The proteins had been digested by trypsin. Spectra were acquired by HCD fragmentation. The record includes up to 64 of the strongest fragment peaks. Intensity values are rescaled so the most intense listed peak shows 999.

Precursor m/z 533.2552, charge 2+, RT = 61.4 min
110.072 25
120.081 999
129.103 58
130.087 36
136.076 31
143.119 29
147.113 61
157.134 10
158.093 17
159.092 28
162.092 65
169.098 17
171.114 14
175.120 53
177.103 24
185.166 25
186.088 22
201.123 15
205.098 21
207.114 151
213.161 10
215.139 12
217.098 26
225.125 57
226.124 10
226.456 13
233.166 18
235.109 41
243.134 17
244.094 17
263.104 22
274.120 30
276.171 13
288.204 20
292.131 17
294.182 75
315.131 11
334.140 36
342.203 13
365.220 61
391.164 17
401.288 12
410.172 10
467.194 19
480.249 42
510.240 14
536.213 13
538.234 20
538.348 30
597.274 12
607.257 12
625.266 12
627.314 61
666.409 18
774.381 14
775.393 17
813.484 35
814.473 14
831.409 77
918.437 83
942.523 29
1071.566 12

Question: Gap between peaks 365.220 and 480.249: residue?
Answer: The distance between the peaks is 115.029, which fits the residue mass of aspartate (D), 115.027.

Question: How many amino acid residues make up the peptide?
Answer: Length: 9 residues.

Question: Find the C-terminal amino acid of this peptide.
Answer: Lysine, i.e. K.

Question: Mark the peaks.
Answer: 120.081 = imm F, 129.103 = y1-H2O, 130.087 = y1-NH3, 147.113 = y1, 177.103 = internal-GF-CO, 205.098 = internal-GF, 207.114 = a2, 217.098 = b2-H2O, 235.109 = b2, 263.104 = internal-FD, 274.120 = b3-H2O, 276.171 = y2-H2O, 292.131 = b3, 294.182 = y2, 334.140 = internal-FDA, 365.220 = y3, 410.172 = internal-FFD, 467.194 = internal-GFFD, 480.249 = y4, 627.314 = y5, 774.381 = y6, 831.409 = y7, 918.437 = y8

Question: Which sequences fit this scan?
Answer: FSGFFDAFK, very high, 99%

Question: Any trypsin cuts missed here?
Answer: No site was missed.

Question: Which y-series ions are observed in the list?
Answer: y1, y2, y3, y4, y5, y6, y7 and y8.